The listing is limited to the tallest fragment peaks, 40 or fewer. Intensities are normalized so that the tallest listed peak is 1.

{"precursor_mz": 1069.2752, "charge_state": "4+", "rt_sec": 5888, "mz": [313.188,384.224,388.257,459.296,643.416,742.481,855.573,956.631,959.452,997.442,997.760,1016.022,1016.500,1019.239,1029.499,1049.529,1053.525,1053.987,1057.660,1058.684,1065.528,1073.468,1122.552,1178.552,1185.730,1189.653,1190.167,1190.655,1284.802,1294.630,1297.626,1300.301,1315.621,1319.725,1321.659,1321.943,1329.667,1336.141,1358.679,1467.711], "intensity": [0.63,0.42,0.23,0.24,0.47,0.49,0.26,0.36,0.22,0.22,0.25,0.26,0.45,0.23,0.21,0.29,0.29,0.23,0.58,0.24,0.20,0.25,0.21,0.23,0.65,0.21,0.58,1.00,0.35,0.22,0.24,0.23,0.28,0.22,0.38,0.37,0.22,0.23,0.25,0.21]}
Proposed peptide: AIQAYGM[Oxidation]KPHDIFEANDLFENGNMTQVQTTLVALAGLAK with a potassium ion in place of a proton (+37.956 Da); the site is not settled (confidence 35%)
Measured neutral mass: 4273.072 Da
Fragment ions: 1185.730 (y12); 313.188 (b3); 1057.660 (y11); 742.481 (y8); 643.416 (y7); 384.224 (b4); 956.631 (y10); 1284.802 (y13); 855.573 (y9); 459.296 (y5); 1297.626 (y35^3); 388.257 (y4); 997.442 (b26^3); 959.452 (b17^2); 1122.552 (y21^2)

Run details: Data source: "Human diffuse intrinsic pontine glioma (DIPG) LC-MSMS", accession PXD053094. Species: Homo sapiens. Experimental condition: material: anti-Flag immunoprecipitate from whole-cell lysate; extract: Flag affinity pull-down, SDS-PAGE gel bands. Protease: trypsin. Which instrument and fragmentation? Q Exactive HF and HCD.